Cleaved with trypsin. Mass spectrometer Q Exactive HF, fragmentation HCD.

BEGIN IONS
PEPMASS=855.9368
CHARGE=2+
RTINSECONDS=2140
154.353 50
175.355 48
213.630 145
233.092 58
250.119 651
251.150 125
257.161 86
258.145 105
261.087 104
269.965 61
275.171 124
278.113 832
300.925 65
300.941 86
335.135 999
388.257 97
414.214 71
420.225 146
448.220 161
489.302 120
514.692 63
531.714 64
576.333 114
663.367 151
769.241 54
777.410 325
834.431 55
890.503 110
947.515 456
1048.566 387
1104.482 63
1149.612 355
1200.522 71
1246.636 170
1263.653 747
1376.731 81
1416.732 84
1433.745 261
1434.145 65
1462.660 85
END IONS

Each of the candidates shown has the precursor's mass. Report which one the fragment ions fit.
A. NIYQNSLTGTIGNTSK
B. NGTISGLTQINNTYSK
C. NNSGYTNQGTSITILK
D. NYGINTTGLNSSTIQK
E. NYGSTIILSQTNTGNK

The answer is D.

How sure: 99%
Fragment ions:
335.135 b3
278.113 b2
1263.653 y12
250.119 a2
947.515 y9
1048.566 y10
1149.612 y11
777.410 y7
1433.745 y14
1246.636 y12-NH3
448.220 b4
663.367 y6
420.225 a4
275.171 y2
489.302 y4
576.333 y5
890.503 y8
258.145 y2-NH3
261.087 b2-NH3
388.257 y3
257.161 y2-H2O
1416.732 y14-NH3
1376.731 y13